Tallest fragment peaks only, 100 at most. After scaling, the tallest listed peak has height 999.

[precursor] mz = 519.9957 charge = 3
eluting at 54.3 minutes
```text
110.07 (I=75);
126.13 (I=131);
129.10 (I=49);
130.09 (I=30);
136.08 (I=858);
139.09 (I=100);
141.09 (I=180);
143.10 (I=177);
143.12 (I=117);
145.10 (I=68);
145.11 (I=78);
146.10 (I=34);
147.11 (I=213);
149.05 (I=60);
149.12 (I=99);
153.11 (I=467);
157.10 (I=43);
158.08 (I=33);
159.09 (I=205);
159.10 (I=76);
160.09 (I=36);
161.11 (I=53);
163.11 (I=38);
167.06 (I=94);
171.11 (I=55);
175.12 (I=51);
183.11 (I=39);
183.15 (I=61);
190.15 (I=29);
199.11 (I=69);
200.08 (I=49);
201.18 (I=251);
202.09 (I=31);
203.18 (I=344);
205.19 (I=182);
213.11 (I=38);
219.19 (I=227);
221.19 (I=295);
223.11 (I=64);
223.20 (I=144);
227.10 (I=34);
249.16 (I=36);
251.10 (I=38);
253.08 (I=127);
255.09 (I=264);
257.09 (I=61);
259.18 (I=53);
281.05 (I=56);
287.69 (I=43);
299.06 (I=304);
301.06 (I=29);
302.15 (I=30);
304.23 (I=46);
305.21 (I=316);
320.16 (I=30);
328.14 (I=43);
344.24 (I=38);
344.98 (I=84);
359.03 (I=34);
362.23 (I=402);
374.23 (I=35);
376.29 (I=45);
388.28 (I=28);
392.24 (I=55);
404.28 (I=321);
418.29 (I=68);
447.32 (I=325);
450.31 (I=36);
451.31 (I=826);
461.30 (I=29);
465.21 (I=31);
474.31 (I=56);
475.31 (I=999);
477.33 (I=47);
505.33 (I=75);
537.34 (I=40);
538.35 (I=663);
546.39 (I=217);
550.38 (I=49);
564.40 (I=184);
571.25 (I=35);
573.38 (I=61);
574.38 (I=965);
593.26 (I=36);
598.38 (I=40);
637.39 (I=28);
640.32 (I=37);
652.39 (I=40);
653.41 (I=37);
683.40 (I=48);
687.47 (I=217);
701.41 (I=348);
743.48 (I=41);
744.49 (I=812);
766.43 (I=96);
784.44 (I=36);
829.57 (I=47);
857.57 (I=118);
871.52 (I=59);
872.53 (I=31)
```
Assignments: 451.31 y1+ +K(+304.21), 538.35 y2+ +S, 701.41 y3+ +Y, 871.52 y5+ +GI, 362.23 b1+ +(+304.21)-G, 475.31 b2+ +L, 574.38 b3+ +V, 687.47 b4+ +L, 744.49 b5+ +G, 857.57 b6+ +I, 683.40 y3-H2O+, 447.32 a2+, 546.39 a3+, 829.57 a6+, 143.12 int. LG-CO, 171.11 int. LG, 136.08 imm. Y
Candidate peptides:
* (+304.21)-GLVLGIYSK(+304.21) - 99%
PTMs: an iTRAQ 8-plex tag on the N-terminus and an iTRAQ 8-plex tag on K9
Matched intensity: 49%
Precursor neutral mass: 1556.965 Da
Order taken from the database: none

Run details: The material is from Sus scrofa domesticus. Conditions of this sample: run type: fraction series; strain: Duroc x Landrace x Large White crossbred; material: longissimus dorsi skeletal muscle; multiplexed diets: control (1.31% lysine), lysine deficiency (0.83% lysine), lysine rescue, pooled reference; fraction: 10. Enzyme: trypsin. MS instrument: Orbitrap Fusion | fragmentation: HCD.